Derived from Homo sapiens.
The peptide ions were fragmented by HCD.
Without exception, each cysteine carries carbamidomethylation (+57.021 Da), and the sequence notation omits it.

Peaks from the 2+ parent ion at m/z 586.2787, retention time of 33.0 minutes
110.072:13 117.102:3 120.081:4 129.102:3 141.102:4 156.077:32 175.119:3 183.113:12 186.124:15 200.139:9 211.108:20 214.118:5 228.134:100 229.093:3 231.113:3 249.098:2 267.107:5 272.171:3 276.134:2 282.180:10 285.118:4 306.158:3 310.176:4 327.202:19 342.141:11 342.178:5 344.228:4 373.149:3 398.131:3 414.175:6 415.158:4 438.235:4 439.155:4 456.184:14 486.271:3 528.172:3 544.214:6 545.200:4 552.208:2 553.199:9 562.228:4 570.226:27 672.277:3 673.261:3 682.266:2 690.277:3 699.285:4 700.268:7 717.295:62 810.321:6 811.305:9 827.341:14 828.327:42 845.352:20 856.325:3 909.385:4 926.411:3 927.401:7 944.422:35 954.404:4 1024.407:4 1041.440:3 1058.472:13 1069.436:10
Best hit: INVQFNNGEH
Posterior probability: 0.99
Alternative assignments: -
Modified residues: none; Elemental formula: C50H74N16O17; Monoisotopic mass: 1170.5418 Da; Precursor error: +0.9 ppm; Protein match: Ectonucleotide pyrophosphatase/phosphodiesterase family member 7 (ENPP7, Q6UWV6); Location: 344-353; Precursor neutral mass: 1170.543 Da; Residues the ladder does not order: none
Ion assignments:
  110.072 immonium H
  120.081 immonium F
  156.077 y(1)
  186.124 int(NV-CO)
  200.139 a(2)
  211.108 b(2)-NH3
  214.118 int(NV)
  228.134 b(2)
  229.093 int(NN)
  267.107 y(2)-H2O
  276.134 int(QF)
  285.118 y(2)
  310.176 b(3)-NH3
  327.202 b(3)
  342.141 y(3)
  342.178 int(NVQ)
  414.175 y(7)-H2O^2
  415.158 int(NNGE)
  438.235 b(4)-NH3
  439.155 y(4)-NH3
  456.184 y(4)
  553.199 y(5)-NH3
  570.226 y(5)
  699.285 y(6)-H2O
  700.268 y(6)-NH3
  717.295 y(6)
  827.341 y(7)-H2O
  828.327 y(7)-NH3
  845.352 y(7)
  926.411 y(8)-H2O
  927.401 y(8)-NH3
  944.422 y(8)
  1041.440 y(9)-NH3
  1058.472 y(9)